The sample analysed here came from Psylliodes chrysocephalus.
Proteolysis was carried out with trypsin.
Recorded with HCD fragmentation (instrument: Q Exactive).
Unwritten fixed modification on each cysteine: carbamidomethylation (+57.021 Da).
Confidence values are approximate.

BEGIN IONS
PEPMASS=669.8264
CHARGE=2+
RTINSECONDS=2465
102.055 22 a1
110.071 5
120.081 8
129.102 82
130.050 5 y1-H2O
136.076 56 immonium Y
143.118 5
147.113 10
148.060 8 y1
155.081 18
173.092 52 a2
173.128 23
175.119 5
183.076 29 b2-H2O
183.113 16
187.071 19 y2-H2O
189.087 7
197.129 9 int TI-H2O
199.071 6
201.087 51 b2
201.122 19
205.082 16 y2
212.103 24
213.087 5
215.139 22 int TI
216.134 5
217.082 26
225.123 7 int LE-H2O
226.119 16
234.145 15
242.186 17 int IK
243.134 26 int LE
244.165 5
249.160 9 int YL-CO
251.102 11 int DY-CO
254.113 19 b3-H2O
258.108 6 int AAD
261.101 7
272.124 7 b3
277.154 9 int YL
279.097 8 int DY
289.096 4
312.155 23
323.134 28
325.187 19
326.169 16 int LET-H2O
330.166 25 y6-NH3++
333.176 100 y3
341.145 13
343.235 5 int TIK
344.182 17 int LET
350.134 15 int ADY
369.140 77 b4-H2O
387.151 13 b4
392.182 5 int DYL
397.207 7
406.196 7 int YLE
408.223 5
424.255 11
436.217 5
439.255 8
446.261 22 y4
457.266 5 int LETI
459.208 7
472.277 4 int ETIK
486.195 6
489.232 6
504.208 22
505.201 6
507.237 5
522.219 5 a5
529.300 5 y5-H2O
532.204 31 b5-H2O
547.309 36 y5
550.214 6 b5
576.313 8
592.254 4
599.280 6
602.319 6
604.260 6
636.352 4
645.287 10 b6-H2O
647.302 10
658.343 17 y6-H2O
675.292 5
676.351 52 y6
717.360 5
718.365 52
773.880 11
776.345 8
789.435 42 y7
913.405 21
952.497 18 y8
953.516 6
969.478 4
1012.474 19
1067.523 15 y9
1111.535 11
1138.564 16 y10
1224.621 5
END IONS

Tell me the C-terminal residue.
E = glutamate.

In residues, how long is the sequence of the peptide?
12 residues in total.

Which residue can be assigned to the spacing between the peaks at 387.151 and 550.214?
The difference is 163.063, which corresponds to tyrosine (Y), residue mass 163.063.

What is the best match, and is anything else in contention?
EAADYLETIKGE
Chance of being right: 0.99